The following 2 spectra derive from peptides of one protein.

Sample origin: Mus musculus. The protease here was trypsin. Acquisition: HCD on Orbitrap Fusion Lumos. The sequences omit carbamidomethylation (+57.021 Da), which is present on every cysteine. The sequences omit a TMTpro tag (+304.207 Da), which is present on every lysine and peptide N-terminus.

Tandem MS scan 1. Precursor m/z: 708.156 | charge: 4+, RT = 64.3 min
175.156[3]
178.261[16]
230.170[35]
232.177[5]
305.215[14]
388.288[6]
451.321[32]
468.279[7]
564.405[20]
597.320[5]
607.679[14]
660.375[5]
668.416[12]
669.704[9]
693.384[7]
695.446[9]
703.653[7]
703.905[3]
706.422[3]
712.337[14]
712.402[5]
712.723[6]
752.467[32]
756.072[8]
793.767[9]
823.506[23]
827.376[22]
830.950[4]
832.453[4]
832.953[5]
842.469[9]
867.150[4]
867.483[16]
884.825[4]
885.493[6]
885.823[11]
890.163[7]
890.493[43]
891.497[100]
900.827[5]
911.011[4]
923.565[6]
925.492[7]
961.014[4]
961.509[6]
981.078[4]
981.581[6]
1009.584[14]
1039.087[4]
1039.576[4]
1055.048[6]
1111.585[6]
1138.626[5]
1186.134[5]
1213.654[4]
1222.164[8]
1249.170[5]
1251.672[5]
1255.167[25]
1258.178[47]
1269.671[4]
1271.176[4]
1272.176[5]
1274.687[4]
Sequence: YEDDKKEWAGMLK (99%)
Fragment ions:
mz,ion
305.215,whole tag
451.321,y(1)
468.279,b(1)
564.405,y(2)
597.320,b(2)
607.679,b(7)^3
668.416,y(9)^3
669.704,b(8)^3
693.384,b(9)^3
695.446,y(3)
703.653,parent-H2O^4
703.905,parent-NH3^4
752.467,y(4)
756.072,b(11)^3
793.767,b(12)^3
823.506,y(5)
827.376,b(4)
911.011,b(7)^2
1009.584,y(6)
1039.576,b(9)^2
1138.626,y(7)

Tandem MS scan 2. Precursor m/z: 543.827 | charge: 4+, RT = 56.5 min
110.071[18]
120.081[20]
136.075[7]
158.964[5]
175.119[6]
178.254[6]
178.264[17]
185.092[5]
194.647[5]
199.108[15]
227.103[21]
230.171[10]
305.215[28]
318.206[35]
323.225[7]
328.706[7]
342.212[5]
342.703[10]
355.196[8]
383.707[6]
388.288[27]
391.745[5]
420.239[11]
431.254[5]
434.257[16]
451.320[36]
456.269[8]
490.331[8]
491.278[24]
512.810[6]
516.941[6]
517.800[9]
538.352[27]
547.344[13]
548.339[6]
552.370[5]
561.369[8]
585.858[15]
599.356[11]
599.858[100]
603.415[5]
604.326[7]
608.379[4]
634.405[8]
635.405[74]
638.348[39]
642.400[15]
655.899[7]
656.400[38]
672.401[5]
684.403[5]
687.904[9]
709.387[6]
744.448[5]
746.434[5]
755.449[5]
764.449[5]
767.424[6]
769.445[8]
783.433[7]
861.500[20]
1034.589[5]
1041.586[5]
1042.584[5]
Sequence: DAFAGKLPEPSK (99%)
Fragment ions:
mz,ion
120.081,immonium F
185.092,int(PS)
199.108,int(PE-CO)
227.103,int(PE)
305.215,whole tag
318.206,y(3)^2
420.239,b(1)
431.254,y(5)^2
451.320,y(1)
490.331,int(GK)
491.278,b(2)
538.352,y(2)
561.369,int(AGK)
599.858,b(6)^2
603.415,int(GKL)
635.405,y(3)
638.348,b(3)
656.400,b(7)^2
709.387,b(4)
746.434,y(4)-H2O
764.449,y(4)
769.445,b(9)^2
861.500,y(5)

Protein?
Kelch-like protein 41 (Klhl41, A2AUC9).

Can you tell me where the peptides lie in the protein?
DAFAGKLPEPSK (257-268), YEDDKKEWAGMLK (571-583).

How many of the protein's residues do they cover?
They account for 25 of the protein's 606 residues (4%).